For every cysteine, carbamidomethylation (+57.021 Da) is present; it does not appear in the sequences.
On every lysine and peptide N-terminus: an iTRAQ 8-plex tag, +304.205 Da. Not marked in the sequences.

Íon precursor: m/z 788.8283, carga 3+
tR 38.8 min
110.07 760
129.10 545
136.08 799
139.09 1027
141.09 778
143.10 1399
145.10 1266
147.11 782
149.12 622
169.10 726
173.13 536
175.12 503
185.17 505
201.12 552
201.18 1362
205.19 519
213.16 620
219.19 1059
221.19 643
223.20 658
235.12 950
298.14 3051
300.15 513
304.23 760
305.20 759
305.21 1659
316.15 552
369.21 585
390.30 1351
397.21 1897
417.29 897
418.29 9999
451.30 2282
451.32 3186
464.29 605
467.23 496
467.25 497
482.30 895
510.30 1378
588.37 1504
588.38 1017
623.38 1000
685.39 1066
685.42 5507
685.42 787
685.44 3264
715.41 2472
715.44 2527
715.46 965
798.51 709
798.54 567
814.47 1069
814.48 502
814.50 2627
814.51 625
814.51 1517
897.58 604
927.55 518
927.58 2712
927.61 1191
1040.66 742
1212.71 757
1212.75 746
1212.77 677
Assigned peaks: 110.07 [H immonium], 298.14 [internal PAE], 305.21 [cleaved tag], 390.30 [a1], 397.21 [internal PAEV], 418.29 [b1], 451.32 [y1], 588.38 [y2], 623.38 [internal PAEVLI], 685.42 [y3], 715.44 [b4], 798.51 [y4], 814.50 [b5], 897.58 [y5], 927.58 [b6], 1040.66 [b7]
Possible peptides:
1) IPAEVLILNSIVLPHK: 99%
Modified residues: only the fixed ones
Molecular formula: C97[13C]14H190N26[15N]2O27
Share of listed intensity explained: 41%
Backbone bonds with an ion: 10 of 15
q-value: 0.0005
From protein: GDP-mannose pyrophosphorylase A (GMPPA, A0ABI7ZGH5)
Organism: Felis catus
Observed mass: 2363.463 Da
Stretches of unproven order: P2-E4, L8-I11

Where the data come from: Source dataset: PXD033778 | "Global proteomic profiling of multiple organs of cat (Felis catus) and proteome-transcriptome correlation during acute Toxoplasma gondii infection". organism=Felis catus. Recorded for this sample: time: 7 days post-infection. The proteins were cleaved with trypsin. MS used: TripleTOF 5600.